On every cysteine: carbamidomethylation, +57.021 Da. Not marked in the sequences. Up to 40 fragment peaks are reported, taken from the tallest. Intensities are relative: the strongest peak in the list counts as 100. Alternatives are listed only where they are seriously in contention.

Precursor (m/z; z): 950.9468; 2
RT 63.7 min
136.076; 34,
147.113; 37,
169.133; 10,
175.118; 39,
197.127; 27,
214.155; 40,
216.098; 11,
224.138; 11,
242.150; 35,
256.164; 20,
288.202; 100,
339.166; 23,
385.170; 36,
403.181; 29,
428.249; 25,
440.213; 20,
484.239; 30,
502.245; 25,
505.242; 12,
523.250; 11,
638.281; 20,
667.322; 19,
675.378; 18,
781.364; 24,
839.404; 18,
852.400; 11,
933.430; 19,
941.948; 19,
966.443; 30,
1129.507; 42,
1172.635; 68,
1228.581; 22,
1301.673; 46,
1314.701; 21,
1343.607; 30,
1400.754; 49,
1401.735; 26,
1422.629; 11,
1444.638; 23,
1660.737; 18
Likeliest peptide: QLNTTDVYNANNCFVK (0.99)
Modifications: only the fixed ones; Formula: C81H125N23O28S; Theoretical neutral mass: 1899.8785 Da; Precursor mass error: +0.3 ppm; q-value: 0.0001; From protein: Uncharacterized protein (GL50803_0096732, A8BMA4); Taxon: Giardia intestinalis; Neutral mass: 1899.879 Da
Assigned peaks:
136.076,imm Y
147.113,y1
214.155,a2
224.138,b2-H2O
242.150,b2
339.166,b3-NH3
440.213,b4-NH3
667.322,y5
781.364,y6
852.400,y7
941.948,prec-H2O++
966.443,y8
1129.507,y9
1228.581,y10
1343.607,y11
1444.638,y12

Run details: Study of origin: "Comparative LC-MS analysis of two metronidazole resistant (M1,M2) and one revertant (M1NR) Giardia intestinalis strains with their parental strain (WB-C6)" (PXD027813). The sample was obtained from Giardia lamblia ATCC 50803. Sample conditions: material: trophozoite cells; medium: TYI-S-33; strain: WB-C6; genotype: parental, metronidazole sensitive. Enzymatic digestion was performed using trypsin. The instrument was Q Exactive Plus, and the fragmentation method was HCD.